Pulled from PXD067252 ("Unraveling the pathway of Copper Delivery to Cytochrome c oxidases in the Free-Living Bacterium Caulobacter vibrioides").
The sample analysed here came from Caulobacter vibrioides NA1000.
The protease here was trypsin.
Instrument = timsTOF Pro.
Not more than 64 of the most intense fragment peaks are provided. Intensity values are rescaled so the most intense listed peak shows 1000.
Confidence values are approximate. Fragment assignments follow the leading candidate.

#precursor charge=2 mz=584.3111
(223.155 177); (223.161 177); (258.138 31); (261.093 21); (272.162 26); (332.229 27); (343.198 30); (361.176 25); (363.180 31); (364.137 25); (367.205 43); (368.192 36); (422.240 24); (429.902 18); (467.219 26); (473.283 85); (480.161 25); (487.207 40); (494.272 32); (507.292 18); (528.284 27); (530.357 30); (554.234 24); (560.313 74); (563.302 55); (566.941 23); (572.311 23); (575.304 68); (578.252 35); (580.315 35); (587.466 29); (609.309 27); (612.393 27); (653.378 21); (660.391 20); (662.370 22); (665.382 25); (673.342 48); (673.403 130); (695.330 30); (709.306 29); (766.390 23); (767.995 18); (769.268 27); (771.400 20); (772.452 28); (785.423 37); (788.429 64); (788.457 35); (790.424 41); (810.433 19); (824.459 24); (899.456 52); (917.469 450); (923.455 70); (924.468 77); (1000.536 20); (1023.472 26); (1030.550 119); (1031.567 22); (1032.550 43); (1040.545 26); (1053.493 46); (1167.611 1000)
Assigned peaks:
- 473.283: y4
- 560.313: y5
- 673.403: y6
- 788.429: y7
- 917.469: y8
- 1030.550: y9
- 695.330: b6
- 771.400: y7-17
- 899.456: y8-18
- 223.155: a2
- 575.304: precursor-18^2
- 1167.611: precursor
- 272.162: int LSA
First choice: HLEDLSAQVR
Certainty: 99%
Formula: C49H82N16O17
Monoisotopic mass: 1166.6044 Da
Precursor mass error: +2.8 ppm
Explained intensity: 57%
Backbone bonds with an ion: 6 of 9
From protein: Sugar fermentation stimulation protein homolog (sfsA, B8H0Z4)
Measured neutral mass: 1166.608 Da
Order not shown by the fragments: A7-R10